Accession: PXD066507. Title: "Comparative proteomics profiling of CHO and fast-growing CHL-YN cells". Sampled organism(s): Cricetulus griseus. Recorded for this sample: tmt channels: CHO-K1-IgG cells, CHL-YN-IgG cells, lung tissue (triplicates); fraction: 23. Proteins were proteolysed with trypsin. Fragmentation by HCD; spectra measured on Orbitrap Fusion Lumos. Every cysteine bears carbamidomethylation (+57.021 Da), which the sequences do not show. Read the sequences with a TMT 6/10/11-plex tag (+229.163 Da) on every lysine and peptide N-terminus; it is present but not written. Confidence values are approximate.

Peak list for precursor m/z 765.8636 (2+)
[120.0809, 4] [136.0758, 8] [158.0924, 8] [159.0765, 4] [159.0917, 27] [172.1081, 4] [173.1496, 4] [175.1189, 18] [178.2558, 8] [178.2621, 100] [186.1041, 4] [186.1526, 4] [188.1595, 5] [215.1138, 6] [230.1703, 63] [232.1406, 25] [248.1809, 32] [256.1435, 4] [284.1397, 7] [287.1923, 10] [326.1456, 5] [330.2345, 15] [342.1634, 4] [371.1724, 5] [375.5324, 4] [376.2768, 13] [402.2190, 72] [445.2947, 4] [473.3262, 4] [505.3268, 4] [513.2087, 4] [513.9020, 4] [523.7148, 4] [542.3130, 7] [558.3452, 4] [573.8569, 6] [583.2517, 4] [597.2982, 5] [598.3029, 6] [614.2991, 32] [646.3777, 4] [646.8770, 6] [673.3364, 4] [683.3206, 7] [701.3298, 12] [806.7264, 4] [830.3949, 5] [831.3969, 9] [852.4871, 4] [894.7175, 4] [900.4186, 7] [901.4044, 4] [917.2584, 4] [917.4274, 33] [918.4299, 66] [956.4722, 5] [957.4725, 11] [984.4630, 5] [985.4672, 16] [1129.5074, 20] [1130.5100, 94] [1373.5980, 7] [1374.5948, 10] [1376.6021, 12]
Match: GDPDSPWWEGR (prob. 99%)
Matched intensity: 40%; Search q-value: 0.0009; Measured neutral mass: 1529.713 Da
Fragment assignments: 158.0924 (y1-NH3); 159.0917 (W immonium); 175.1189 (y1); 215.1138 (y2-NH3); 230.1703 (intact tag); 232.1406 (y2); 287.1923 (b1); 371.1724 (internal-SPW); 402.2190 (b2); 583.2517 (internal-PDSPW); 614.2991 (b4); 673.3364 (a5); 683.3206 (b5-H2O); 701.3298 (b5); 830.3949 (y6); 917.4274 (y7); 956.4722 (a7); 984.4630 (b7); 1129.5074 (y9)